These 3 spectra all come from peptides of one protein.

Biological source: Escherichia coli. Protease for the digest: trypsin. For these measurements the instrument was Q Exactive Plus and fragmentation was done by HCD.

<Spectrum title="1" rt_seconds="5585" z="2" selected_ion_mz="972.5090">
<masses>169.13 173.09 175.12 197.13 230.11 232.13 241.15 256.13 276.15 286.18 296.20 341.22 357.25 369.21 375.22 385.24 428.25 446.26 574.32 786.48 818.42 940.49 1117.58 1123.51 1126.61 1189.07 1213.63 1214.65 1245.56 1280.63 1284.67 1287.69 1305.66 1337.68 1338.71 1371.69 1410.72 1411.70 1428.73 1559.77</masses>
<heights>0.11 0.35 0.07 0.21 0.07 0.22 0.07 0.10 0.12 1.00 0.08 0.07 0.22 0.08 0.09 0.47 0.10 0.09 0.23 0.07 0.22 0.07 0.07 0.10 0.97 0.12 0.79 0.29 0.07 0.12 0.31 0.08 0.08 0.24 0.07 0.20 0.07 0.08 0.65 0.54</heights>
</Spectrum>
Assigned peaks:
173.09  b2
256.13  internal-ASP
276.15  y2
286.18  b3
341.22  internal-LVQ
357.25  a4
375.22  y3
385.24  b4
428.25  y4-18
446.26  y4
574.32  y5
786.48  y7
818.42  b9
1126.61  y10
1213.63  y11
1284.67  y12
1371.69  y13
1410.72  y14-18
1411.70  y14-17
1428.73  y14
1559.77  y15
Assignment: TALVMGSASPQDLVQAVEK
Conf.: almost certain
Close rivals: -

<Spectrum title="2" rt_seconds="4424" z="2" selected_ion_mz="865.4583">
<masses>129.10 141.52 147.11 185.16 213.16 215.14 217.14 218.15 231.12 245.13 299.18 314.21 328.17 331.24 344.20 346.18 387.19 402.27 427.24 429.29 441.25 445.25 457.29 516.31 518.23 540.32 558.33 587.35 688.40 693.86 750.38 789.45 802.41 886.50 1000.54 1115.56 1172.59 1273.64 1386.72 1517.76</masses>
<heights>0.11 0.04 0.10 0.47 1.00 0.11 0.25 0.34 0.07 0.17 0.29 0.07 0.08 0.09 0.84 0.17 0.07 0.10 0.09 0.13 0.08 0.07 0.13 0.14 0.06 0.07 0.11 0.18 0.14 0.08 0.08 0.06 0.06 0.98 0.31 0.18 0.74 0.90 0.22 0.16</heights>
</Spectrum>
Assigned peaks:
129.10  y1-18
147.11  y1
185.16  a2
213.16  b2
215.14  internal-LT
217.14  internal-ML-28
218.15  y2
231.12  internal-VM
245.13  internal-ML
314.21  y3-17
328.17  internal-MLT-18
331.24  y3
344.20  b3
346.18  internal-MLT
387.19  internal-LTGD
402.27  y4
429.29  a4
445.25  internal-VMLT
457.29  b4
516.31  y5
540.32  b5-18
558.33  b5
587.35  y6
688.40  y7
693.86  y14^2
750.38  y15-18^2
789.45  y8
886.50  y9
1000.54  y10
1115.56  y11
1172.59  y12
1273.64  y13
1386.72  y14
1517.76  y15
Assignment: LVMLTGDNPTTANAIAK
Conf.: almost certain
Close rivals: -

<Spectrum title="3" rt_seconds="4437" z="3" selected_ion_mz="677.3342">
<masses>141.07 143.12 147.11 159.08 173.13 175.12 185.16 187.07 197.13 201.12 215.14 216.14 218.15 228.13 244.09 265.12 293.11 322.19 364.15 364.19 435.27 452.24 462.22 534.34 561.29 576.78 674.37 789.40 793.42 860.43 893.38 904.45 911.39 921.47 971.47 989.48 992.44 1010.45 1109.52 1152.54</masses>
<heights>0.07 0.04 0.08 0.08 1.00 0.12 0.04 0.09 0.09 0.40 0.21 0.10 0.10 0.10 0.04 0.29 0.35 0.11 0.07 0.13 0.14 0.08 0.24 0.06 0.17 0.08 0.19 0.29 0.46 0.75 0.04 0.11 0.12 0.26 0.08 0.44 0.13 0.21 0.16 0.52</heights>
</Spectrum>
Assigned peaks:
159.08  a2
175.12  y1
187.07  b2
244.09  b3
322.19  y2
435.27  y3
452.24  y8-18^2
534.34  y4
793.42  y7
893.38  b10-18
904.45  y8-17
911.39  b10
921.47  y8
992.44  b11-18
1010.45  b11
1109.52  b12
Assignment: GEGDSVHAGTVVQDGSVLFR
Conf.: almost certain
Close rivals: -

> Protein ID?
Copper-exporting P-type ATPase (copA, Q8XD24).

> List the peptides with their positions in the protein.
TALVMGSASPQDLVQAVEK (138-156), GEGDSVHAGTVVQDGSVLFR (383-402), LVMLTGDNPTTANAIAK (669-685).

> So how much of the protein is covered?
Residue count: 56 covered of 834 total (7%).